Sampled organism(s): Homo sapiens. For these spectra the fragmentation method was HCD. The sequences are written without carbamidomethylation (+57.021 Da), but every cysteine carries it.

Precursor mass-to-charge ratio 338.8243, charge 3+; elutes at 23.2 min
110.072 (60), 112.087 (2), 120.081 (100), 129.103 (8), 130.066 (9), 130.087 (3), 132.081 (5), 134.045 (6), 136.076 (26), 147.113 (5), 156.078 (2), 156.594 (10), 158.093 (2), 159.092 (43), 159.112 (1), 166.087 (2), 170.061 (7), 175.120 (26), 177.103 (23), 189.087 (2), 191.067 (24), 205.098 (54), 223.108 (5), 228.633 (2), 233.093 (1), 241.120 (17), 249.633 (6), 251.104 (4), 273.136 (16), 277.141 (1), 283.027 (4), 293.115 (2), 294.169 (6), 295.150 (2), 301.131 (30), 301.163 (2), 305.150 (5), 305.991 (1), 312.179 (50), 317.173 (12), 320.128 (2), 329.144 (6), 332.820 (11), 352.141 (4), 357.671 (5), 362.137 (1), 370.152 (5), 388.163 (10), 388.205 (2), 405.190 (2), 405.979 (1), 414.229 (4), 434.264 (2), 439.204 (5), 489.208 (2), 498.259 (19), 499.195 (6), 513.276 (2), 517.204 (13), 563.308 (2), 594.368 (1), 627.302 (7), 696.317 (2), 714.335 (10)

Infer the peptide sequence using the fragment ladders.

For precursor m/z 338.8243 and charge 3+: neutral mass 1013.451 Da.

y ladder (C-terminus first), start = water + proton (19.018):
y1 175.120: +156.102 = R
y2 312.179: +137.059 = H
y3 498.259: +186.080 = W
y4 627.302: +129.043 = E
y5 714.335: +87.033 = S
Beyond the last y ion, up to the whole peptide (MH+): 300.12 = a gap, perhaps H + Y, or N + W

b ions: N-terminus first, starting mass one proton (1.007):
b2 301.131: +300.124 = a gap, perhaps H + Y, or N + W
b3 388.163: +87.032 = S
b4 517.204: +129.041 = E
The last b ion falls 479.24 short of MH+ minus water, which corresponds to residues not identified by this step

From these steps alone: {300.124}SEWHR.

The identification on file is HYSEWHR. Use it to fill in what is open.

The gap of 300.124 is HY, calculated 300.122.
Total: 1013.447 Da calculated, 1013.451 Da from the precursor.

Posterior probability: 99%
Peaks accounted for: immonium H = 110.07 | y2 = 312.18 | immonium W = 159.09 | b2 = 301.13 | y1 = 175.12 | immonium Y = 136.08 | y3 = 498.26 | y3-NH3++ = 241.12 | a2 = 273.14 | b4 = 517.20 | precursor-H2O+++ = 332.82 | y5 = 714.34 | b3 = 388.16 | y2++ = 156.59 | y4 = 627.30 | b4-H2O = 499.20 | y2-H2O = 294.17 | y3++ = 249.63 | y6++ = 439.20 | b3-H2O = 370.15 | y4-H2O++ = 305.15 | y5++ = 357.67 | YS-CO internal = 223.11 | YS internal = 251.10 | a4 = 489.21 | immonium R-NH3 = 112.09 | y5-H2O = 696.32 | y1-NH3 = 158.09 | y2-NH3 = 295.15 | YS-H2O internal = 233.09